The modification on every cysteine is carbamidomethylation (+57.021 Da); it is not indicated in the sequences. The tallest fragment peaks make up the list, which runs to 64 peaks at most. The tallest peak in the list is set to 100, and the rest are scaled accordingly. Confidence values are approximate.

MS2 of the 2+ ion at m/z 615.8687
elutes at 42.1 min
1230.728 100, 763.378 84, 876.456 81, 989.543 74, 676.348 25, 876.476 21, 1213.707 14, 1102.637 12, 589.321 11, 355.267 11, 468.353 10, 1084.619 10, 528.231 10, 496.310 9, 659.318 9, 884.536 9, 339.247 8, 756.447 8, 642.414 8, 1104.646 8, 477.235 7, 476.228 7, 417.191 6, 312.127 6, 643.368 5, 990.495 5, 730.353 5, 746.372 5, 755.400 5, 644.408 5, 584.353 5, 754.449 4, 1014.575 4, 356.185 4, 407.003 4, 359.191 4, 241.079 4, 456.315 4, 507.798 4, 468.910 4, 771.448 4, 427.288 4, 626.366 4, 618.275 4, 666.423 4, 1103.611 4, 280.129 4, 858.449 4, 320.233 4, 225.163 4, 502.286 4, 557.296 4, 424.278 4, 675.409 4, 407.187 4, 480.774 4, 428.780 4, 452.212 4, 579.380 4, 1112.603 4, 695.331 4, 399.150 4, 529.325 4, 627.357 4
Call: KLLLSSLEEAK (firm, 99%)
Formula: C55H99N13O18 | Intensity explained: 57% | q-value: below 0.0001 | Protein's organism: Bos taurus | Precursor neutral mass: 1229.723 Da
Marked peaks:
mz,ion
476.228,y4
589.321,y5
676.348,y6
763.378,y7
876.476,y8
989.543,y9
1102.637,y10
355.267,b3
468.353,b4
642.414,b6
884.536,b8
1084.619,b10
659.318,y6-NH3
858.449,y8-H2O
225.163,b2-NH3
1230.728,precursor
427.288,int(LLLS)

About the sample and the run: Taxon: Bos taurus. Embryo pools lysed, reduced, alkylated and Trypsin/LysC digested with PreOmics iST kit; one embryo-equivalent (~300 ng) on Aurora C18 nanoLC column, 120 min gradient, timsTOF Pro DDA-PASEF; spectral counting quantification. The proteins underwent trypsin digestion. Instrument: timsTOF Pro.